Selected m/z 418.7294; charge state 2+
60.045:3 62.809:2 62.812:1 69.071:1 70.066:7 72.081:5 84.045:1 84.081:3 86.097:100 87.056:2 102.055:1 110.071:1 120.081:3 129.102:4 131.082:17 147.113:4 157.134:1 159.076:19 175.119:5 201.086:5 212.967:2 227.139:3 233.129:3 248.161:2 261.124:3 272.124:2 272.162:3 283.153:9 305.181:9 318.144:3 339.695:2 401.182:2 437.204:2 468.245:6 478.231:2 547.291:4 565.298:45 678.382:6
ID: SAIPYGTK (secure, 99%)
Theoretical neutral mass: 835.4440 Da; Share of listed intensity explained: 86%; Precursor neutral mass: 835.444 Da; Order taken from the database: S1-A2
Fragment matches: [(60.045, "a1"), (70.066, "imm(P)"), (84.081, "imm(K-NH3)"), (86.097, "imm(L/I)"), (129.102, "y1-H2O"), (131.082, "a2"), (147.113, "y1"), (159.076, "b2"), (233.129, "PY-CO internal"), (248.161, "y2"), (261.124, "PY internal"), (272.162, "b3"), (283.153, "y5^2+"), (305.181, "y3"), (318.144, "PYG internal"), (339.695, "y6^2+"), (468.245, "y4"), (547.291, "y5-H2O"), (565.298, "y5"), (678.382, "y6")]

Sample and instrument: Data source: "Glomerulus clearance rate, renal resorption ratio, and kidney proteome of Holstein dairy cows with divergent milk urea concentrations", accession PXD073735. Sample: Bos taurus. Recorded for this sample: strain: German Holstein; material: kidney cortex and medulla; medium: total mixed ration, 15% crude protein. Digested with trypsin. MS used: Q Exactive HF.